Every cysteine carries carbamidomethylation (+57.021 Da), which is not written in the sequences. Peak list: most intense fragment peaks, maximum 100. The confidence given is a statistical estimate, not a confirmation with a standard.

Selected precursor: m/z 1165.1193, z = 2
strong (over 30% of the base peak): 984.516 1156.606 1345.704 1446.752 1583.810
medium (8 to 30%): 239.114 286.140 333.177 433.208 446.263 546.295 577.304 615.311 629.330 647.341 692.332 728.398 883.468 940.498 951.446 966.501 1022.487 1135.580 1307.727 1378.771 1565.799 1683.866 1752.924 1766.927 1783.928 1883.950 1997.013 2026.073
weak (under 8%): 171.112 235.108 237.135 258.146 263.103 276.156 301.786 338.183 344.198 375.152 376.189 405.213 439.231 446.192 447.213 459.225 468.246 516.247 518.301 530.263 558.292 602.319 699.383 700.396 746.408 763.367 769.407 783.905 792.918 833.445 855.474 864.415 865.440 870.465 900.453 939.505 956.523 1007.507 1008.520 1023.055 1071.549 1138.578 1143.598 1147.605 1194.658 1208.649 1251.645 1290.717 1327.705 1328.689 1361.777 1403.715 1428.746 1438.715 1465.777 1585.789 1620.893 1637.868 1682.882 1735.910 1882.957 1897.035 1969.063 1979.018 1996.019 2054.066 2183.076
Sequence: AVDFLTVHTPLLASTADMIGEK, 90%
Modifications: none; Molecular formula: C104H169N25O33S; Calculated mass: 2328.2035 Da; Cleavages seen: 18 of 21; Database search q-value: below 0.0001; Source protein: D-3-phosphoglycerate dehydrogenase (SMACR_03452, A0A8S8ZXM4); Location: 252-273; Species: Sordaria macrospora; Stretches of unproven order: A1-V2, P10-L11, E21-K22
What each peak is: {"171.11": "b2+", "235.11": "int. DF-CO", "237.14": "int. VH", "239.11": "int. HT", "258.15": "a3+", "263.10": "int. DF", "276.16": "y2+", "286.14": "b3+", "333.18": "y3+", "338.18": "int. TVH", "375.15": "int. STAD", "376.19": "int. DFL", "405.21": "a4+", "433.21": "b4+", "439.23": "int. TVHT", "446.26": "y4+", "518.30": "a5+", "546.30": "b5+", "577.30": "y5+", "629.33": "b6-H2O+", "647.34": "b6+", "692.33": "y6+", "728.40": "b7-H2O+", "746.41": "b7+", "763.37": "y7+", "783.91": "y15-NH3++", "855.47": "a8+", "864.42": "y8+", "883.47": "b8+", "940.50": "y18-NH3++", "951.45": "y9+", "956.52": "a9+", "966.50": "b9-H2O+", "984.52": "b9+", "1022.49": "y10+", "1071.55": "y20-NH3++", "1135.58": "y11+", "1156.61": "prec-NH3++", "1194.66": "b11+", "1307.73": "b12+", "1327.71": "y13-H2O+", "1328.69": "y13-NH3+", "1345.70": "y13+", "1378.77": "b13+", "1428.75": "y14-H2O+", "1446.75": "y14+", "1565.80": "y15-H2O+", "1583.81": "y15+", "1682.88": "y16+", "1752.92": "b17+", "1783.93": "y17+", "1883.95": "b18+", "1979.02": "b19-H2O+", "2026.07": "y19-H2O+", "2054.07": "b20+"}

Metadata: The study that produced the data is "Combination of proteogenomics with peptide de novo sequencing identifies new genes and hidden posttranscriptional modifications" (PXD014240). This one is from Sordaria macrospora. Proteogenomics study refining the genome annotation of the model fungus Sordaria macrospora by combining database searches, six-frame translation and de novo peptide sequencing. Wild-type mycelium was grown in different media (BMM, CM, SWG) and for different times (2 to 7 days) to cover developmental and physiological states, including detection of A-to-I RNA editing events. Experimental condition: strain: R19027 (wild type); genotype: wild type; genome: PRJNA391581; material: mycelium; time: 7 days; medium: BMM liquid medium; method: trypsin digestion, pH 8. enzyme=trypsin.